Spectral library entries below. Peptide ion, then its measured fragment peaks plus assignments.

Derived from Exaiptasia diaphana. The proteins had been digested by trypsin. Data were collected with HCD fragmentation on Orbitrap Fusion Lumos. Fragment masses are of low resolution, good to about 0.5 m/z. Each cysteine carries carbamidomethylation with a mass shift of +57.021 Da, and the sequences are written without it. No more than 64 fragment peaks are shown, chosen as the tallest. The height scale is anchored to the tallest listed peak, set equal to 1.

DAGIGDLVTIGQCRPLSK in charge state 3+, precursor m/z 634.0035
120.14|0.42; 129.12|0.51 <y1-H2O>; 130.10|0.36; 136.11|0.41; 143.19|0.43; 147.13|0.27 <y1>; 158.11|0.33; 159.12|0.57 <a2>; 175.13|0.25; 183.19|0.21;
185.15|0.40; 187.10|0.51 <b2>; 199.26|0.37; 201.17|0.36; 229.14|0.22; 231.18|0.20; 244.12|0.78 <b3>; 245.09|0.20; 258.20|0.23; 273.14|0.20;
286.15|0.46; 329.25|0.25 <y3-H2O or a4>; 355.18|0.19; 369.30|0.24; 388.16|0.33; 468.33|0.22; 470.35|0.21; 473.30|0.23 <y8(2+)>; 474.37|0.22; 485.33|0.32;
486.32|0.22; 487.26|0.25; 547.14|0.22; 560.51|0.24; 580.63|0.38 <y10(2+)>; 585.26|0.21; 587.39|0.21; 591.45|0.21; 602.21|0.21; 610.53|0.29;
616.36|0.25; 617.39|0.23; 625.23|0.19; 629.49|0.23; 630.43|0.28; 656.37|0.20; 686.45|0.23 <y12(2+)>; 687.48|0.25; 702.43|0.24; 761.46|0.21;
772.69|1.00 <y14(2+)>; 773.54|0.48; 820.44|0.22; 857.70|0.34 <y16(2+)>; 858.58|0.25; 929.50|0.20; 945.55|0.51 <y8>; 946.55|0.34 <y8 isotope>; 947.52|0.21; 1039.56|0.32;
1040.62|0.31; 1058.67|0.23 <y9>; 1159.70|0.44 <y10>; 1160.68|0.37 <y10 isotope>
Chance of being right: 0.99

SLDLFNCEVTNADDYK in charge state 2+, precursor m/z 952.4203
120.18|0.15 <imm F>; 129.13|0.15 <y1-H2O>; 130.11|0.07; 136.06|0.08 <imm Y>; 147.14|0.12 <y1>; 173.19|0.36 <a2>; 201.18|0.41 <b2>; 229.17|0.10; 244.15|0.06; 262.13|0.08;
275.14|0.11; 290.14|0.06; 298.20|0.07 <b3-H2O>; 310.21|0.25 <y2>; 316.20|1.00 <b3>; 317.18|0.15; 376.24|0.06; 389.18|0.07; 401.31|0.12 <a4>; 404.13|0.08;
416.18|0.06; 418.27|0.09; 425.31|0.13 <y3>; 429.28|0.14 <b4>; 430.29|0.06; 445.26|0.06; 463.28|0.06 <y8(2+)>; 472.23|0.09; 490.33|0.08; 503.27|0.09;
517.27|0.07; 531.35|0.06; 540.37|0.18 <y4>; 541.32|0.06 <y4 isotope>; 542.28|0.06; 548.33|0.06 <a5>; 558.38|0.07 <b5-H2O>; 576.40|0.06 <b5>; 581.40|0.07; 586.35|0.06;
605.36|0.06; 611.31|0.17 <y5>; 612.33|0.08 <y5 isotope>; 725.41|0.18 <y6>; 726.40|0.10 <y6 isotope>; 789.42|0.06; 826.43|0.47 <y7>; 827.41|0.21 <y7 isotope>; 908.45|0.06 <y8-NH3>; 925.52|0.25 <y8>;
926.48|0.11 <y8 isotope>; 1054.52|0.18 <y9>; 1055.51|0.12 <y9 isotope>; 1073.69|0.14; 1074.66|0.13; 1197.61|0.06 <y10-NH3>; 1214.54|0.22 <y10>; 1215.53|0.11 <y10 isotope>; 1311.59|0.06 <y11-NH3>; 1328.58|0.24 <y11>;
1329.57|0.13 <y11 isotope>; 1330.57|0.06; 1475.65|0.08 <y12>; 1476.71|0.08 <y12 isotope>
Chance of being right: 0.99

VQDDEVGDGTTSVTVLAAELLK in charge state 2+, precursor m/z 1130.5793
175.16|0.23; 185.23|0.17; 211.16|0.20 <b2-NH3>; 228.12|0.60 <b2>; 244.10|0.25; 245.07|0.24; 284.20|0.19; 301.17|0.24; 342.13|0.18; 343.12|0.40 <b3>;
344.16|0.18; 347.20|0.27; 359.17|0.19; 360.18|0.44; 373.29|0.18 <y3>; 385.28|0.19; 397.21|0.17; 414.25|0.22; 446.28|0.37; 458.17|0.25 <b4>;
459.17|0.44; 470.28|0.21; 471.12|0.22; 484.28|0.17 <y4-H2O>; 488.15|0.27; 502.34|0.22 <y4>; 513.31|0.25; 542.25|0.18; 545.33|0.56; 559.29|0.21 <a5>;
569.23|0.20 <b5-H2O>; 570.25|0.23 <b5-NH3>; 573.35|0.43 <y5>; 583.38|0.18; 587.27|0.52 <b5>; 644.48|0.80 <y6>; 645.52|0.27 <y6 isotope>; 697.39|0.17; 743.57|0.17; 757.49|1.00 <y7>;
758.54|0.28 <y7 isotope>; 773.53|0.18; 856.59|0.41 <y8>; 957.62|0.68 <y9>; 958.64|0.25 <y9 isotope>; 1003.61|0.56; 1004.63|0.28; 1056.70|0.24 <y10>; 1102.69|0.22; 1143.76|0.38 <y11>;
1244.77|0.48 <y12>; 1245.77|0.25 <y12 isotope>; 1262.72|0.46; 1263.73|0.25; 1377.74|0.24; 1378.80|0.20; 1402.88|0.52 <y14>; 1403.90|0.25 <y14 isotope>; 1517.91|0.17 <y15>; 1545.88|0.90;
1546.85|0.69; 1547.87|0.21; 1574.98|0.77 <y16>; 1575.94|0.41 <y16 isotope>
Chance of being right: 0.99